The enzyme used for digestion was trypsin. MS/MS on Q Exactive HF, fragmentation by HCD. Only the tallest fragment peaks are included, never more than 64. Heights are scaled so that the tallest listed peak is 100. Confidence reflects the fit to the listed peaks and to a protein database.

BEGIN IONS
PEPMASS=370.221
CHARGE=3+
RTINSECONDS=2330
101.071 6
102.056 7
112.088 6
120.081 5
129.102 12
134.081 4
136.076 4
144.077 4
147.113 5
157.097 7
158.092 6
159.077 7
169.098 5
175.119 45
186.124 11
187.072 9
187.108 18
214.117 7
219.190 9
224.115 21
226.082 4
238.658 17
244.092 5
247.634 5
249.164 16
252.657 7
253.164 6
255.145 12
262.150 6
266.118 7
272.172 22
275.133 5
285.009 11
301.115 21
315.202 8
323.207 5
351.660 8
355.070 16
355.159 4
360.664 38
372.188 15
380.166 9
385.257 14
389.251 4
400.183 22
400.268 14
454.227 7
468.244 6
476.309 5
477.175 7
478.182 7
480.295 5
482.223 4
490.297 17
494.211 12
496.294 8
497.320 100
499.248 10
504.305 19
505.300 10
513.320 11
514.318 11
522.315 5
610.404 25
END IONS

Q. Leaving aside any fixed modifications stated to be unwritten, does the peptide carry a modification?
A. No reportable modification.

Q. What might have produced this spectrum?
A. VGENVLPPKR, probability 0.99

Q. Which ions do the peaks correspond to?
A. y1 175.119, y3 400.268, y4 497.320, y4^2 249.164, y5 610.404, b2 157.097, b4 400.183, b5 499.248, y1-17 158.092, y4-17 480.295, b5-17 482.223, a2 129.102, a4 372.188, int. GEN 301.115, int. PPK 323.207, immonium E 102.056, immonium R-17 112.088

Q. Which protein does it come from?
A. Protein PRRC2C (PRRC2C, Q9Y520), residues 1527 to 1536.

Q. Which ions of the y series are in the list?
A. y1, y3, y4 and y5.